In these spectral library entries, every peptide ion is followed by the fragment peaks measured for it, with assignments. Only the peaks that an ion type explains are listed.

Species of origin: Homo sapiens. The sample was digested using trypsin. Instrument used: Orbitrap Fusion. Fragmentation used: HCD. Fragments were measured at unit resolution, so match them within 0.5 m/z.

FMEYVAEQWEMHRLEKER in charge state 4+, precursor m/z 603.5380
• 136.1=26 [imm Y]
• 159.0=10 [imm W]
• 175.2=9 [y1]
• 251.1=33 [a2]
• 279.1=9 [b2]
• 408.3=9 [b3]
• 416.0=7 [y6^2]
• 484.3=7 [y7^2]
• 581.6=15 [y13^3]
• 614.5=25 [y9^2 or y14^3]
• 707.6=51 [y10^2]
• 771.6=39 [y11^2]
• 836.2=39 [y12^2]
• 871.7=100 [y13^2]
• 921.2=46 [y14^2]
• 1002.8=13 [y15^2]
• 1067.3=4 [y16^2]
Conf.: 0.99

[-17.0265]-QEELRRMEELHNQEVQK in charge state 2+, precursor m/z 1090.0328
• 129.1=4 [y1-H2O]
• 147.1=2 [y1]
• 275.3=2 [y2]
• 374.4=2 [y3]
• 503.4=3 [y4]
• 631.4=4 [y5]
• 639.3=3 [b5]
• 745.5=5 [y6]
• 882.5=7 [y7]
• 903.7=30 [b14^2]
• 905.8=16 [y14^2]
• 953.1=15 [b15^2]
• 970.3=11 [y15^2]
• 1025.9=91 [y16-H2O^2]
• 1081.5=100 [parent-H2O^2]
• 1124.8=7 [y9]
• 1167.6=3 [b9-NH3]
• 1184.5=5 [b9]
• 1185.7=2 [b9 isotope]
• 1280.5=3 [b10-NH3]
• 1281.5=2 [b10-NH3 isotope]
• 1297.8=3 [b10]
• 1384.6=3 [y11]
• 1417.7=3 [b11-NH3]
• 1418.7=1 [b11-NH3 isotope]
Conf.: 0.99

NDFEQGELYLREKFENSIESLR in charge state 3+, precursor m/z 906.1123
• 120.2=9 [imm F]
• 175.2=6 [y1]
• 202.1=8 [a2]
• 230.1=27 [b2]
• 359.2=5 [b3-H2O]
• 360.3=7 [b3-NH3]
• 375.2=6 [y3]
• 377.2=24 [b3]
• 378.1=6 [b3 isotope]
• 489.2=3 [b4-NH3]
• 504.4=4 [y4]
• 506.3=10 [b4]
• 507.2=3 [b4 isotope]
• 600.4=3 [y5-NH3]
• 612.0=3 [y10^2]
• 617.4=5 [y5]
• 634.3=3 [b5]
• 704.5=6 [y6]
• 754.7=11 [y12^2]
• 811.2=13 [y13^2]
• 818.4=13 [y7]
• 830.2=22 [y20^3]
• 868.5=9 [y21^3]
• 892.8=23 [y14^2]
• 947.5=9 [y8]
• 949.0=19 [y15^2]
• 949.8=27 [b15^2]
• 1013.8=15 [y16^2]
• 1042.4=100 [y17^2]
• 1094.6=15 [y9]
• 1106.4=87 [y18^2]
• 1170.9=79 [y19^2]
• 1171.7=28 [b19^2]
• 1244.5=41 [y20^2]
• 1302.0=7 [y21^2]
• 1351.8=2 [y11]
• 1494.7=1 [b12]
Conf.: 0.99

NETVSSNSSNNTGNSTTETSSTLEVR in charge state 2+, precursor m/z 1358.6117
• 158.2=3 [y1-NH3]
• 175.2=48 [y1]
• 216.2=9 [a2]
• 226.2=14 [b2-H2O]
• 244.2=53 [b2]
• 274.3=57 [y2]
• 327.3=72 [b3-H2O]
• 345.2=36 [b3]
• 385.3=6 [y3-H2O]
• 403.4=56 [y3]
• 404.3=12 [y3 isotope]
• 426.3=59 [b4-H2O]
• 444.3=15 [b4]
• 513.4=11 [b5-H2O]
• 516.4=35 [y4]
• 517.4=11 [y4 isotope]
• 531.3=14 [b5]
• 600.4=11 [b6-H2O]
• 617.5=36 [y5]
• 704.5=50 [y6]
• 705.5=24 [y6 isotope]
• 714.4=9 [b7-H2O]
• 791.5=77 [y7]
• 792.5=36 [y7 isotope]
• 802.4=8 [b8-NH3]
• 819.5=13 [b8]
• 874.5=9 [y8-H2O]
• 892.6=100 [y8]
• 893.6=42 [y8 isotope]
• 906.5=16 [b9]
• 907.5=9 [b9 isotope]
• 1003.5=11 [b10-NH3]
• 1021.6=53 [y9]
• 1022.6=28 [y9 isotope]
• 1122.7=62 [y10]
• 1123.7=34 [y10 isotope]
• 1223.7=45 [y11]
• 1224.7=28 [y11 isotope]
• 1310.8=58 [y12]
• 1311.7=41 [y12 isotope]
• 1424.8=20 [y13]
• 1425.8=14 [y13 isotope]
• 1464.8=7 [y14-NH3]
• 1481.8=55 [y14]
• 1482.8=43 [y14 isotope]
• 1564.8=4 [y15-H2O]
• 1582.8=23 [y15]
• 1583.8=21 [y15 isotope]
• 1679.8=5 [y16-NH3]
• 1680.9=3 [y16-NH3 isotope]
• 1696.9=12 [y16]
• 1697.8=12 [y16 isotope]
• 1811.0=7 [y17]
• 1811.9=7 [y17 isotope]
Conf.: 0.99